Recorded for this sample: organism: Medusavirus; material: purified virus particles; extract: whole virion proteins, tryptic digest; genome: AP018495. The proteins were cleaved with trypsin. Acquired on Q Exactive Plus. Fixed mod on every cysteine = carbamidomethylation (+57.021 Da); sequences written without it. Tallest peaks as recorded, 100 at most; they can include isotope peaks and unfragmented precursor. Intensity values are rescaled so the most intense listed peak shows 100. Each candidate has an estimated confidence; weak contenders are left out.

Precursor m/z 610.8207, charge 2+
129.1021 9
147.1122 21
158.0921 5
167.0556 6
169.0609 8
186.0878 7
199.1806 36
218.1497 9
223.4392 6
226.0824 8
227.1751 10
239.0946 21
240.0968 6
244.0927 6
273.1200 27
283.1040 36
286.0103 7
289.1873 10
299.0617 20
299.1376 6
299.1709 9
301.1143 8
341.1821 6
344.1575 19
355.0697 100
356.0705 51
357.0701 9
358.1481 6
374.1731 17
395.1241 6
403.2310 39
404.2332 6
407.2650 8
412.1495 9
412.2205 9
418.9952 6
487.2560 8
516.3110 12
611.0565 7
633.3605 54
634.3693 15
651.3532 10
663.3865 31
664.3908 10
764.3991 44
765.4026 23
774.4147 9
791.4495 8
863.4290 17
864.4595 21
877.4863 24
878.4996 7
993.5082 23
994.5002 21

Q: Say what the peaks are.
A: 147.1122 is y1, 407.2650 is y3, 633.3605 is y5, 764.3991 is y6, 877.4863 is y7, 273.1200 is b3, 344.1575 is b4, 129.1021 is y1-H2O, 299.1709 is NAI internal, 374.1731 is PEF internal, 487.2560 is PEFL internal, 634.3693 is y5 13C, 765.4026 is y6 13C

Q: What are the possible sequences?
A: ASNAIMPEFLK, confident, 99%

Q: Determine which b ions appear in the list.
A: b3 and b4.

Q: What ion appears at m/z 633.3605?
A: Peak at m/z 633.3605, assigned y5: the last 5 residues (PEFLK), charge 1+.